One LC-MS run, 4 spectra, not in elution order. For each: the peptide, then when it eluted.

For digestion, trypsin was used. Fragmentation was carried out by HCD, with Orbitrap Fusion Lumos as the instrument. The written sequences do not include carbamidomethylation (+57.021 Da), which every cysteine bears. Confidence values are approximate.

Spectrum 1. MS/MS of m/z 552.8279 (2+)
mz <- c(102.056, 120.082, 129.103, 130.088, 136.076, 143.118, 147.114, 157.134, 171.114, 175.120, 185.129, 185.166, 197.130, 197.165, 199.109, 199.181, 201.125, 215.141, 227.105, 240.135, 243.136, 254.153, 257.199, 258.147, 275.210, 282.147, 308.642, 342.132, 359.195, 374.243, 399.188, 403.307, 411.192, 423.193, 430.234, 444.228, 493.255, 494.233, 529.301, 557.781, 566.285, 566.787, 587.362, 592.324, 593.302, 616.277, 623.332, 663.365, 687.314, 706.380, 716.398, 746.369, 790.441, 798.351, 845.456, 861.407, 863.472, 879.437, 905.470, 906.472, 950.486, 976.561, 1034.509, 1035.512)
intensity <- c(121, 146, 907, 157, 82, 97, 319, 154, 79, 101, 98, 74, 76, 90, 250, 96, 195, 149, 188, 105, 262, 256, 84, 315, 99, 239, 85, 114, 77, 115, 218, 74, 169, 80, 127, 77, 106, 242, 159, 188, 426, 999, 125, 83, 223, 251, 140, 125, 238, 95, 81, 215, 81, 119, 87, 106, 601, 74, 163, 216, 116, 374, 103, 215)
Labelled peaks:
147.114	y1
374.243	y3
587.362	y5
716.398	y6
863.472	y7
976.561	y8
845.456	b7
129.103	y1-H2O
130.088	y1-NH3
102.056	Imm-E
120.082	Imm-F
Proposed sequence: KLFENVNLK
Certainty: 0.99
Retention time: 46.6 min

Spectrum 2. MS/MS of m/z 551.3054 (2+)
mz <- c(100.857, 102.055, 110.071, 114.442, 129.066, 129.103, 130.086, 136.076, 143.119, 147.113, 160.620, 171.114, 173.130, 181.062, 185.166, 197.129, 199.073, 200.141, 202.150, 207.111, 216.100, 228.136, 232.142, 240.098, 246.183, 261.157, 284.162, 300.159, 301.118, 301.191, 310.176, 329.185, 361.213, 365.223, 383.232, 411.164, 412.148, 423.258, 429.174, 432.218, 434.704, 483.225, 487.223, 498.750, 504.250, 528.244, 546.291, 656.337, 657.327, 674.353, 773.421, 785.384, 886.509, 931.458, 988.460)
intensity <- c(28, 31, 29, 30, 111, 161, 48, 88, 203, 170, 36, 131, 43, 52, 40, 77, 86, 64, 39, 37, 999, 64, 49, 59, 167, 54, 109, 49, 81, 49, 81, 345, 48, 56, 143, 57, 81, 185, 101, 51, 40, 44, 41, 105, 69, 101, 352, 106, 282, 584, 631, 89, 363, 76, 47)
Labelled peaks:
147.113	y1
246.183	y2
361.213	y3
546.291	y5
674.353	y6
773.421	y7
886.509	y8
216.100	b2
329.185	b3
129.103	y1-H2O
130.086	y1-NH3
656.337	y6-H2O
657.327	y6-NH3
199.073	b2-NH3
301.191	a3
200.141	int(NL-CO)
228.136	int(NL)
301.118	int(GQD)
429.174	int(QGQD)
Proposed sequence: TNLVQGQDVK
Certainty: 0.99
Retention time: 29.4 min

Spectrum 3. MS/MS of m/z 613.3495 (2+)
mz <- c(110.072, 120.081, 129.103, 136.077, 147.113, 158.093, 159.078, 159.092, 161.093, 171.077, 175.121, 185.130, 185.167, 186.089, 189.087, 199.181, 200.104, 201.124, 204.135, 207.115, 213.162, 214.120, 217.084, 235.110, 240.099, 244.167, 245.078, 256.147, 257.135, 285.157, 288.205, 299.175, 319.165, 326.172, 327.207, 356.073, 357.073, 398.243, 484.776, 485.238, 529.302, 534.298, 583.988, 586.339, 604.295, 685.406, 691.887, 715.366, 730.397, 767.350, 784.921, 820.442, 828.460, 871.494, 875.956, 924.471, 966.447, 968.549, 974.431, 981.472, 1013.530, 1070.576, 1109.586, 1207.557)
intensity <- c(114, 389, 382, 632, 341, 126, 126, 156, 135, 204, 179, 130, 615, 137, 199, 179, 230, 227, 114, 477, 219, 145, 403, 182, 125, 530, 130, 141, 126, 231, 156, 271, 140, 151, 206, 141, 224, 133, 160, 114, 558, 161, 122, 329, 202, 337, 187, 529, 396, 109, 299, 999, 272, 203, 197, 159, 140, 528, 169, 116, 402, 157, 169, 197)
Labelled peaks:
147.113	y1
204.135	y2
319.165	y3
529.302	y5
715.366	y7
828.460	y8
1013.530	y10
213.162	b2
327.207	b3
398.243	b4
129.103	y1-H2O
1109.586	y11-NH3
185.167	a2
299.175	int(INA)
326.172	int(PID)
Proposed sequence: VINALGEPIDGK
Certainty: 0.99
Retention time: 52.1 min

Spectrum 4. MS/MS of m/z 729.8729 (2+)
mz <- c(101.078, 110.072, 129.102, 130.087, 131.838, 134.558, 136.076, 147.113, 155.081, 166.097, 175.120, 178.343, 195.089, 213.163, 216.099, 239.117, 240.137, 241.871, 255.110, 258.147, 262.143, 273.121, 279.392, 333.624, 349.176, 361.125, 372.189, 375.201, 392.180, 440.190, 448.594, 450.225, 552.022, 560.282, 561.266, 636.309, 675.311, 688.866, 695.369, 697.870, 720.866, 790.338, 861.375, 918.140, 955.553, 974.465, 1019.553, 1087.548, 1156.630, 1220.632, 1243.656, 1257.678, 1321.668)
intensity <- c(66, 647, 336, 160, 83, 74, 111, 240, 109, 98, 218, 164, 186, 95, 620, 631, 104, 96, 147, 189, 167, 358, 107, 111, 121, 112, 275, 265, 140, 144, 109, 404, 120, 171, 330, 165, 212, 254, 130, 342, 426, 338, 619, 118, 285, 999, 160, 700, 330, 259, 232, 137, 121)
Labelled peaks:
147.113	y1
262.143	y2
349.176	y3
450.225	y4
1019.553	y9
1220.632	y11
1321.668	y12
239.117	b2
440.190	b4
636.309	b6
392.180	b7(2+)
129.102	y1-H2O
130.087	y1-NH3
955.553	y9-CH4SO
1156.630	y11-CH4SO
1257.678	y12-CH4SO
697.870	precursor-CH4SO(2+)
720.866	precursor-H2O(2+)
110.072	Imm-H
Proposed sequence: HTSNPVM[Oxidation]LITSDK
Certainty: 0.99
Retention time: 46.5 min